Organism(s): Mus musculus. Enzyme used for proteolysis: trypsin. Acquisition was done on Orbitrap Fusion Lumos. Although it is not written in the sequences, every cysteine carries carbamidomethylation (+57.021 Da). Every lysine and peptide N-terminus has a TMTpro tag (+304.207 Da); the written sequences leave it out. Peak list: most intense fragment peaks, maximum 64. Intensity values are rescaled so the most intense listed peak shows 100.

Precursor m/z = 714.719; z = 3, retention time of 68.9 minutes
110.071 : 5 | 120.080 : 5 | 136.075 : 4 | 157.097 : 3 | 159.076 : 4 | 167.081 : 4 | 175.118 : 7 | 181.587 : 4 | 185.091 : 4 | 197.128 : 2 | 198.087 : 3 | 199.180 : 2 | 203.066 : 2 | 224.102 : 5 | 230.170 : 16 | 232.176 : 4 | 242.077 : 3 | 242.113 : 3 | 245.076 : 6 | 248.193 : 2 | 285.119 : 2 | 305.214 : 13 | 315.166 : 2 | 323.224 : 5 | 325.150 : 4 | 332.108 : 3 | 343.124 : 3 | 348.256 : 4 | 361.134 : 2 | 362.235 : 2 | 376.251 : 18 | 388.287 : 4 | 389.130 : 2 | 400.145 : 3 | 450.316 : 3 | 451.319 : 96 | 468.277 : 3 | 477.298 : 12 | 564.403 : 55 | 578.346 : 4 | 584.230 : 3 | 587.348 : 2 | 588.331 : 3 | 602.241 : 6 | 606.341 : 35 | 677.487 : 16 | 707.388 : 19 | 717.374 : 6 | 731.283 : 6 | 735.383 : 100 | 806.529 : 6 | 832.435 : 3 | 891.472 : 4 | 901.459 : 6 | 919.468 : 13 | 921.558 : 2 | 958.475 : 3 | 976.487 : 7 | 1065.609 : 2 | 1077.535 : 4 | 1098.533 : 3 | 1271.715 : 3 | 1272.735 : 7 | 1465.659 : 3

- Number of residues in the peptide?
  15 residues.

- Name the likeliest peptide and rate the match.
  {"ATEEPSGTGSDELIK": "firm, 99%"}

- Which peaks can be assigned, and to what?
  PS-CO internal 157.097; GT internal 159.076; PS-H2O internal 167.081; PS internal 185.091; SD internal 203.066; PSG-H2O internal 224.102; PSG internal 242.113; DE internal 245.076; whole tag 305.214; SDE internal 332.108; a1 348.256; TGSD internal 361.134; b1 376.251; GSDE internal 389.130; y1 451.319; b2 477.298; y2 564.403; a3 578.346; b3-H2O 588.331; b3 606.341; y3 677.487; a4 707.388; b4-H2O 717.374; b4 735.383; y4 806.529; b5 832.435; a6 891.472; b6-H2O 901.459; b6 919.468; y5 921.558; b7-H2O 958.475; b7 976.487; y7 1065.609; b8 1077.535; b12 1465.659